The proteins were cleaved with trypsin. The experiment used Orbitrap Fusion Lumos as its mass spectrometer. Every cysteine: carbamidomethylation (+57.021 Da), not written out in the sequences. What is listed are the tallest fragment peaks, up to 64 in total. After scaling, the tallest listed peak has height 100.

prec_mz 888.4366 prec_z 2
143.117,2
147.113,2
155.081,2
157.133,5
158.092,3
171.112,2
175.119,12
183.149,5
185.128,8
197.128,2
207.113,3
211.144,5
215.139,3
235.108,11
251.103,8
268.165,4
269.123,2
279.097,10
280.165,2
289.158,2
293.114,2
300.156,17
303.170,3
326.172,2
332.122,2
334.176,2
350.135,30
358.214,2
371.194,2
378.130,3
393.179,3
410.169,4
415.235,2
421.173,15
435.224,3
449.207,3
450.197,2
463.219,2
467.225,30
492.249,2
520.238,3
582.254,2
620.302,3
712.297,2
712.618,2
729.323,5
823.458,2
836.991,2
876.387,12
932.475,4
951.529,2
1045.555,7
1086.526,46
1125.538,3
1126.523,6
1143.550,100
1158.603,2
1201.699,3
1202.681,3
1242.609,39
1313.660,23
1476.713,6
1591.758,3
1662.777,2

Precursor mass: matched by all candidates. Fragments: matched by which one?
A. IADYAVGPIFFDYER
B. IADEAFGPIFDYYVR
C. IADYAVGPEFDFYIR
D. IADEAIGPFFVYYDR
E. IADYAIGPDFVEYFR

Chosen: A (IADYAVGPIFFDYER).

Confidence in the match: 0.99
Peak assignments:
- AV-CO internal, 143.12
- GP internal, 155.08
- a2, 157.13
- y1-NH3, 158.09
- AV internal, 171.11
- y1, 175.12
- PI-CO internal, 183.15
- b2, 185.13
- YA-CO internal, 207.11
- PI internal, 211.14
- YA internal, 235.11
- DY-CO internal, 251.10
- GPI internal, 268.17
- DY internal, 279.10
- YE internal, 293.11
- b3, 300.16
- YAV internal, 334.18
- ADY internal, 350.14
- PIF internal, 358.21
- FFD internal, 410.17
- GPIF internal, 415.24
- ADYA internal, 421.17
- a4, 435.22
- DYAV internal, 449.21
- y3-NH3, 450.20
- b4, 463.22
- y3, 467.23
- y4, 582.25
- y5-NH3, 712.30
- y5, 729.32
- y6, 876.39
- y8, 1086.53
- y9-H2O, 1125.54
- y9-NH3, 1126.52
- y9, 1143.55
- y10, 1242.61
- y11, 1313.66
- y12, 1476.71
- y13, 1591.76
- y14, 1662.78